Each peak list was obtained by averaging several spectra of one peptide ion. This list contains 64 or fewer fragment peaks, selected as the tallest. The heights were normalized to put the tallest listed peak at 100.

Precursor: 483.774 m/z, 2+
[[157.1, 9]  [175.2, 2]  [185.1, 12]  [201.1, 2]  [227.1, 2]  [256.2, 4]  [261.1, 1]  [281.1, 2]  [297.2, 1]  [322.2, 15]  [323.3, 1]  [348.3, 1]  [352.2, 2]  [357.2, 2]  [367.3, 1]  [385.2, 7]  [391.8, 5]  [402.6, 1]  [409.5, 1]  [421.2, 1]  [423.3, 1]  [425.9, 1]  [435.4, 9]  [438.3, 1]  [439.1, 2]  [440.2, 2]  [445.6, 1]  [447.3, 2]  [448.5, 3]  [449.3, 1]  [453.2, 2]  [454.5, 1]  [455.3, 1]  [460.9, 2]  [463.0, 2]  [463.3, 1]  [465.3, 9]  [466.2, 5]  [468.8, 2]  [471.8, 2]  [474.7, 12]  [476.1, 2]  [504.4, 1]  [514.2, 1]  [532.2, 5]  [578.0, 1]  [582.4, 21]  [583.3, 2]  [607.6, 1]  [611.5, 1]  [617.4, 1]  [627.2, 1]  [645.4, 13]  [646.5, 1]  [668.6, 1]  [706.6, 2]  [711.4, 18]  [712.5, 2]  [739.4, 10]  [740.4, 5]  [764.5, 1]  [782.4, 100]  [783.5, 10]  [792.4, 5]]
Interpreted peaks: 157.1 is a2 or y1-H2O, 175.2 is y1, 185.1 is b2, 256.2 is b3, 322.2 is y2, 385.2 is b4, 391.8 is y6^2, 435.4 is y3, 448.5 is y7^2, 474.7 is parent-H2O^2, 532.2 is b5, 582.4 is y4, 583.3 is y4 13C, 645.4 is b6, 646.5 is b6 13C, 711.4 is y5, 712.5 is y5 13C, 782.4 is y6, 783.5 is y6 13C, 792.4 is b7
ID: AIAEFLFR (firm, 99%)
PTMs: none; Molecular formula: C47H71N11O11; Calculated mass: 965.5335 Da; Matched intensity: 74%; Bond coverage: 7 of 7; Species: Schizosaccharomyces pombe; Order taken from the database: none

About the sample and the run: Sample from Schizosaccharomyces pombe. Fragmentation mode: CID. Fragments were measured at unit resolution, so match them within 0.5 m/z.